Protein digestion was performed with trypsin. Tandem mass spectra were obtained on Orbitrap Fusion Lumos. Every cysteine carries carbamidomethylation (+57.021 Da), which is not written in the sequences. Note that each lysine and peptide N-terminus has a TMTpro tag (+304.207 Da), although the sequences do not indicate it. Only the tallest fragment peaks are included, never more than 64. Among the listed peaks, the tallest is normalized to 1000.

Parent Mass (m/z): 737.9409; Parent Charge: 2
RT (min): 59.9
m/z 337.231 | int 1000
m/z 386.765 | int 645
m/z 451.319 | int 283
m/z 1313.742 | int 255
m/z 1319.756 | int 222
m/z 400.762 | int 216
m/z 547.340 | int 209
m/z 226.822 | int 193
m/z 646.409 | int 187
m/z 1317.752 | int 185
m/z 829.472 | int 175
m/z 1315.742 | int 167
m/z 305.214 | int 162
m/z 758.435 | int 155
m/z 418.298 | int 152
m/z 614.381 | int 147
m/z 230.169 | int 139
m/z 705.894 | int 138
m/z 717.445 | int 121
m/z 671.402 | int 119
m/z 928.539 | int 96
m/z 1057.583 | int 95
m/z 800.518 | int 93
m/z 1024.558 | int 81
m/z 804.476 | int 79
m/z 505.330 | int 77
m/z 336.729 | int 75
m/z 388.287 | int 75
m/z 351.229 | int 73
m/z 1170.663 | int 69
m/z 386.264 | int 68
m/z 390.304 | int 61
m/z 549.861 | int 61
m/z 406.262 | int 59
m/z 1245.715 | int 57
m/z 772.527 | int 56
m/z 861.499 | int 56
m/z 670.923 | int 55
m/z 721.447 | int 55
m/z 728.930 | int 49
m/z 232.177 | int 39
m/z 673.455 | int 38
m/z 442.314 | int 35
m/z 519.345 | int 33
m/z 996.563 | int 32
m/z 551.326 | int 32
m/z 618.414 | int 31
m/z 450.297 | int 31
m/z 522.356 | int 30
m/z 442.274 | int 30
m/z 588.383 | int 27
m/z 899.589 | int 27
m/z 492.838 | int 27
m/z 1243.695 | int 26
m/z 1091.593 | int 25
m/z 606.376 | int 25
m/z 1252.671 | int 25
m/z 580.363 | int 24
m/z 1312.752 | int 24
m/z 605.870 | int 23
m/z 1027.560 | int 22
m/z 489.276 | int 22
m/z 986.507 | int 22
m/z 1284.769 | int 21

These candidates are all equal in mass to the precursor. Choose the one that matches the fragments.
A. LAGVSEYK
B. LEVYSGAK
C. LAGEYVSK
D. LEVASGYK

D

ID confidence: 0.99
Interpreted peaks: 451.319 is y1, 614.381 is y2, 671.402 is y3, 758.435 is y4, 829.472 is y5, 928.539 is y6, 1057.583 is y7, 418.298 is b1, 547.340 is b2, 646.409 is b3, 717.445 is b4, 804.476 is b5, 861.499 is b6, 1024.558 is b7, 390.304 is a1, 519.345 is a2, 618.414 is a3, 996.563 is a7, 728.930 is prec-H2O 2+, 305.214 is whole tag